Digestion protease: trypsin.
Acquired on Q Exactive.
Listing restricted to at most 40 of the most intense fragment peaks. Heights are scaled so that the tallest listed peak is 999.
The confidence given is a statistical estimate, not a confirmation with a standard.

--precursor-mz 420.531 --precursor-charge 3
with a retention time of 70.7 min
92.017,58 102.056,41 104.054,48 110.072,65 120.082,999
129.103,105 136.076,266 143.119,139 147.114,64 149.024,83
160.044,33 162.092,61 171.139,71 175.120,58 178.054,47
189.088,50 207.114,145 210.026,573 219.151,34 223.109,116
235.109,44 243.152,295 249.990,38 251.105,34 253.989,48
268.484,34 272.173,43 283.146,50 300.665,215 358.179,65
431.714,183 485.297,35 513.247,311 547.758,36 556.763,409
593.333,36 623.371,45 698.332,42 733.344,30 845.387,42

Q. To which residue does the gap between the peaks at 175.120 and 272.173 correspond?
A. Gap of 97.053 observed, consistent with residue mass 97.053 for proline (P).

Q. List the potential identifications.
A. FSYFDDGRPR
Reliability: 0.99
Not ruled out: none found

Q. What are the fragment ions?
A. 175.12 = y1 | 272.17 = y2 | 485.30 = y4 | 243.15 = y4^2+ | 300.67 = y5^2+ | 358.18 = y6^2+ | 431.71 = y7^2+ | 513.25 = y8^2+ | 556.76 = y9^2+ | 235.11 = b2 | 698.33 = y6-NH3 | 845.39 = y7-NH3 | 547.76 = y9-H2O^2+ | 207.11 = a2 | 223.11 = int. SY-CO | 251.11 = int. SY | 120.08 = F immonium | 136.08 = Y immonium

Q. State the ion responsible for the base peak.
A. The m/z 120.082 peak is F immonium, meaning the immonium ion of phenylalanine.

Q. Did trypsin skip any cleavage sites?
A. No.

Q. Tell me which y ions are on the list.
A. y1, y2, y4, y5, y6, y7, y8 and y9.

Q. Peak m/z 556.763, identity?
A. m/z 556.763 corresponds to y9^2+, i.e. the last 9 residues (SYFDDGRPR), charge 2+.